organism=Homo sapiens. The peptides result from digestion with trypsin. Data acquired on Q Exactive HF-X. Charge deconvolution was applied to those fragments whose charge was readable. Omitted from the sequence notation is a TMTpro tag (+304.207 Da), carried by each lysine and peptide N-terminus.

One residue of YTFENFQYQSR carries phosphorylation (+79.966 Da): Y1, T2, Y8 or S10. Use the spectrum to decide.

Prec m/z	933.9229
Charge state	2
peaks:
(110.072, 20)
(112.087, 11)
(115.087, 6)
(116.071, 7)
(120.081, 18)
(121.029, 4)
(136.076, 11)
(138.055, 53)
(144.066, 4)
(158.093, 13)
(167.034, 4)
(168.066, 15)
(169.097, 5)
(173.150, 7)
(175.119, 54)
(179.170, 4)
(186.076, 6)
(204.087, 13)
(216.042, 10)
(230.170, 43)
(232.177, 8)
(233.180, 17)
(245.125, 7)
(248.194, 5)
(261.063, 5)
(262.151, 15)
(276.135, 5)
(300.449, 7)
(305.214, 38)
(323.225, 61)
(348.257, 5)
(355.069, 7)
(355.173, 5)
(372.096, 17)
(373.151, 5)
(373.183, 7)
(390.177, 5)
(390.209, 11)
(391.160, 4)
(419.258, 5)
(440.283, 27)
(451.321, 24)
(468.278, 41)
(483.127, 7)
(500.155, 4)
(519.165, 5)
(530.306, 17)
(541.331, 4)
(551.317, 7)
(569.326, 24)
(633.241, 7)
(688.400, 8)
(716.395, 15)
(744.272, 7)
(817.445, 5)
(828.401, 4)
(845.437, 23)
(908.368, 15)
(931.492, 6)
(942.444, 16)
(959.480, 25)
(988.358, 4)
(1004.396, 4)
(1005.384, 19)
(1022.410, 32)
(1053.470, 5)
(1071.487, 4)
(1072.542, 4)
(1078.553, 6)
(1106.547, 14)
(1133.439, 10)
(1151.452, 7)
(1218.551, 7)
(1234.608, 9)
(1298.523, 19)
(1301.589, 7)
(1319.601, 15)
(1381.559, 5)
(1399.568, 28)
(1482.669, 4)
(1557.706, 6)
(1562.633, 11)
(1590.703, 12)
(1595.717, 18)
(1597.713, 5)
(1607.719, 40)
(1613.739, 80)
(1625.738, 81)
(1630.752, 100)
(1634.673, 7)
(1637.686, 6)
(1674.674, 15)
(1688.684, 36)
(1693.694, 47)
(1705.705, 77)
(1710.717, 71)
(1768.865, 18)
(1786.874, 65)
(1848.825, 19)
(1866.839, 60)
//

The modification is assigned to Y8: YTFENFQY[+79.9663]QSR. y2 at 262.151 and y3 at 390.209 can be explained by Y8 but not by S10. The modification must be on Y8, not on T2, to fit b2 at 569.326, b4 at 845.437 and b5 at 959.480. The ions b1 at 468.278, b5 at 959.480 and y10 at 1399.568 fit Y8 and not Y1.

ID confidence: almost certain
Peak assignments:
Imm-R-NH3: 112.087
Imm-F: 120.081
Imm-Y: 136.076
y1-NH3: 158.093
y1: 175.119
Imm-Y(ph): 216.042
y2-NH3: 245.125
y2: 262.151
whole tag: 305.214
FEN-H2O internal: 373.151
y3-NH3: 373.183
NFQ internal: 390.177
y3: 390.209
FEN internal: 391.160
a1: 440.283
b1: 468.278
QY[+79.9663]Q internal: 500.155
FQY[+79.9663] internal: 519.165
a2: 541.331
b2-H2O: 551.317
b2: 569.326
y4: 633.241
a3: 688.400
b3: 716.395
y5-NH3: 744.272
a4: 817.445
b4: 845.437
y6: 908.368
a5: 931.492
b5: 959.480
y7-H2O: 1004.396
y7-NH3: 1005.384
y7: 1022.410
a6: 1078.553
b6: 1106.547
y8-H2O: 1133.439
y8: 1151.452
b7: 1234.608
y9: 1298.523
y10-H2O: 1381.559
y10: 1399.568
prec: 1866.839